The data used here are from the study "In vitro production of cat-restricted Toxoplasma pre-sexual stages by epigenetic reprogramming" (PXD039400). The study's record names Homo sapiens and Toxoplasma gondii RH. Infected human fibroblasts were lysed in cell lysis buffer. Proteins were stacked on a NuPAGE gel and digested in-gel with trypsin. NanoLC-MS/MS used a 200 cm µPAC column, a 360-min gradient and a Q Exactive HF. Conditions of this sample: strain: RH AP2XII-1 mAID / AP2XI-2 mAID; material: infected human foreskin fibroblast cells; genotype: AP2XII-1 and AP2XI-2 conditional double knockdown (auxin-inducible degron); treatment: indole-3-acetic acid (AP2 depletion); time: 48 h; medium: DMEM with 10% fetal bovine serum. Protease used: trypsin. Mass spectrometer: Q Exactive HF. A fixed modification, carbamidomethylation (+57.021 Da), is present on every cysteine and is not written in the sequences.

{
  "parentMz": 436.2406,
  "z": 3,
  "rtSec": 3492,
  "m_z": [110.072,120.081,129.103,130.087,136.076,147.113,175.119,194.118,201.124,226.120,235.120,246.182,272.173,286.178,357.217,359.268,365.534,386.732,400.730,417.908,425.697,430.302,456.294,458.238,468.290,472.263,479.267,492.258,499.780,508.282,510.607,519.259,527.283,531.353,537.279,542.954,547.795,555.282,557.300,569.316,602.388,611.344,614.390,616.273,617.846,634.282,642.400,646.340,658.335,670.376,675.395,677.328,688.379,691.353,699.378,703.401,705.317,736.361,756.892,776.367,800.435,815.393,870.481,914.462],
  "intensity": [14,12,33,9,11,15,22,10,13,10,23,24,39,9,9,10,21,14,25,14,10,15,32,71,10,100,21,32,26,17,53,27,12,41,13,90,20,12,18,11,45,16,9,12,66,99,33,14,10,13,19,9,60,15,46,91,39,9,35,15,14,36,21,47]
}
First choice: KAFGDDAATAIVK [99%]
Modifications: none; Theoretical neutral mass: 1305.6929 Da; Precursor error: +5.4 ppm; Cleavages seen: 8 of 12; Taxon: Toxoplasma gondii; Neutral mass: 1305.700 Da; Order not shown by the fragments: K1-D5
Fragment annotation: {"634.282": "b6+", "602.388": "y6+", "531.353": "y5+", "705.317": "b7+", "129.103": "y1-H2O+", "519.259": "b5+", "246.182": "y2+", "430.302": "y4+", "776.367": "b8+", "147.113": "y1+", "120.081": "immonium F", "616.273": "b6-H2O+", "359.268": "y3+", "677.328": "a7+", "357.217": "internal-ATAI", "130.087": "y1-NH3+", "286.178": "internal-TAI"}